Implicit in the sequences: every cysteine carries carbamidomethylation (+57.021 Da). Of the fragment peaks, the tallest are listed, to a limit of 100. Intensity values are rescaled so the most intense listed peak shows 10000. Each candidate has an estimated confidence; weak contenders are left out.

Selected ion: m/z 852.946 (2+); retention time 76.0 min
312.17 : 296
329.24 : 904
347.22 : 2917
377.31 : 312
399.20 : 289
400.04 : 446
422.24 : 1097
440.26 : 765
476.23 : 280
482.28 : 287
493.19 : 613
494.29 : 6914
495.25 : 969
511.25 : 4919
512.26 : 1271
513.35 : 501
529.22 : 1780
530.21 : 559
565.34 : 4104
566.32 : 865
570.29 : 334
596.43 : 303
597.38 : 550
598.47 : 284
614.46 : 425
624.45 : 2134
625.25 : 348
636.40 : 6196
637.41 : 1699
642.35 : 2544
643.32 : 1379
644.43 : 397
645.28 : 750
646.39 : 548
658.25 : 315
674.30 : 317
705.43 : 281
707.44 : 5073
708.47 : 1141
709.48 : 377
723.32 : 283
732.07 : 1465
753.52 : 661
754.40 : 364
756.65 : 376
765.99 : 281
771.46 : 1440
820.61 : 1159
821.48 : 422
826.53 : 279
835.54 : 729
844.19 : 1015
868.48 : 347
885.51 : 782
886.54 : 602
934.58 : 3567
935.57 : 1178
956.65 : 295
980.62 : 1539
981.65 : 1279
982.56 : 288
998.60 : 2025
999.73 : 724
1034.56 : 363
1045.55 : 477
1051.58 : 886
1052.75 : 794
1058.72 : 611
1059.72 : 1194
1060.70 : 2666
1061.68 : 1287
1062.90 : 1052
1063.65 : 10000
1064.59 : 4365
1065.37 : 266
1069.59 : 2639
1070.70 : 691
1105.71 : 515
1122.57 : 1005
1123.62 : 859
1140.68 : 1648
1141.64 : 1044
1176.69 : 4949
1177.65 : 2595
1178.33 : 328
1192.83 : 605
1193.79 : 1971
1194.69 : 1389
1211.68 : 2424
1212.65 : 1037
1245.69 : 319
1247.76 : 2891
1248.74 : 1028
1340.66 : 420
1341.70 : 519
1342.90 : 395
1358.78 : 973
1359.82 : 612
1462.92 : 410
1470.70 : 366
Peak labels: 347.22 (y3); 494.29 (y4); 565.34 (y5); 636.40 (y6); 707.44 (y7); 820.61 (y8); 934.58 (y9); 1063.65 (y10); 1176.69 (y11); 1247.76 (y12); 1462.92 (y14); 732.07 (y14^2); 529.22 (b5); 642.35 (b6); 771.46 (b7); 885.51 (b8); 998.60 (b9); 1069.59 (b10); 1140.68 (b11); 1211.68 (b12); 1358.78 (b13); 329.24 (y3-H2O); 476.23 (y4-H2O); 1045.55 (y10-H2O); 312.17 (b3-H2O); 440.26 (b4-H2O); 511.25 (b5-H2O); 753.52 (b7-H2O); 868.48 (b8-NH3); 980.62 (b9-H2O); 1051.58 (b10-H2O); 1122.57 (b11-H2O); 1340.66 (b13-H2O); 1341.70 (b13-NH3); 1470.70 (b14-NH3); 614.46 (a6); 624.45 (b6-H2O or y12^2); 844.19 (p-H2O^2); 495.25 (y4+i); 530.21 (b5+i); 566.32 (y5+i); 637.41 (y6+i); 643.32 (b6+i); 708.47 (y7+i); 821.48 (y8+i); 935.57 (y9+i); 999.73 (b9+i); 1064.59 (y10+i); 1070.70 (b10+i); 1141.64 (b11+i); 1177.65 (y11+i); 1212.65 (b12+i); 1248.74 (y12+i); 1359.82 (b13+i)
Shortlist:
#1 ELSQAIENLAAAFEAK, probability 99%
Modifications: none; Chemical formula: C75H121N19O26; Matched intensity: 78%; Source protein: Aspartate ammonia-lyase (aspA, U1EXG3); Protein positions: 73-88; Protein's organism: Cutibacterium granulosum; Neutral mass: 1703.877 Da; Residues whose order the peaks leave open: E1-L2, S3-Q4, E14-K16

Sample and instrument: Material from Cutibacterium granulosum DSM 20700 was analysed. The proteins underwent trypsin digestion. Run on Orbitrap Fusion Lumos, fragmented with CID. MS2 resolution: low (0.5 m/z tolerance).